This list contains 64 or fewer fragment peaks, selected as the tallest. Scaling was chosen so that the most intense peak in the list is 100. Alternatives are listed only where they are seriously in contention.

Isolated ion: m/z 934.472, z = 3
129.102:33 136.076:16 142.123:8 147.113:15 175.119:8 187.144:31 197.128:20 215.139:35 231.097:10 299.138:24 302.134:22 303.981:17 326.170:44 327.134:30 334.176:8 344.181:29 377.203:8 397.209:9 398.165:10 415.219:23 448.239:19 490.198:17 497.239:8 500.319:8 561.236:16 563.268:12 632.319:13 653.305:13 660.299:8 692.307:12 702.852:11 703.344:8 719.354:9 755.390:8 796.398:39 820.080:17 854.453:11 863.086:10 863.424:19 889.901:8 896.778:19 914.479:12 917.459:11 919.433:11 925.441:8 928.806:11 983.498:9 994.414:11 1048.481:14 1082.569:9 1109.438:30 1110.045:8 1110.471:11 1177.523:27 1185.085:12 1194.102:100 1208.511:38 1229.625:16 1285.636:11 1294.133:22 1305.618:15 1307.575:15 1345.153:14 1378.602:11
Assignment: ITEAPASEKEIVEVKEENIEDATEK - confident
Modifications: none
Elemental formula: C119H197N29O48
Explained intensity: 57%
Protein match: High mobility group nucleosome-binding domain-containing protein 5 (HMGN5, P82970)
Residues: 87-111
Fragment annotation:
ion	m/z
y(21)++	1194.102
b(3)-H2O	326.170
b(2)	215.139
y(1)-H2O	129.102
a(2)	187.144
b(3)	344.181
y(10)	1177.523
b(4)	415.219
y(23)++	1294.133
internal TEA	302.134
b(2)-H2O	197.128
y(24)+++	896.778
y(4)	448.239
y(22)+++	820.080
y(22)++	1229.625
y(1)	147.113
y(11)	1305.618
y(9)	1048.481
y(11)++	653.305
y(21)-H2O++	1185.085
y(6)	692.307
y(5)	563.268
y(23)-NH3++	1285.636
y(12)++	702.852
parent-NH3+++	928.806
y(8)	919.433
internal TE	231.097
b(4)-H2O	397.209
y(3)	377.203
y(19)++	1110.045

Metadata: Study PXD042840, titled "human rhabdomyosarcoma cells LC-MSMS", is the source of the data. The analysed material came from Homo sapiens. Cells lysed in 8 M urea, reduced, alkylated with iodoacetamide, trypsin digested, C18 desalted; nanoLC on C18 column, Q Exactive HF-X, positive DDA top 40 HCD, m/z 350-1500, label-free. The sample: strain: RD cell line; EV-A71 strain H; material: cells; medium: DMEM with 2% FBS; treatment: EV-A71 infection + Pien Tze Huang; dose: 20 µg/mL Pien Tze Huang; MOI 0.01; time: 24 h. The proteins had been digested by trypsin. Frag. method: HCD.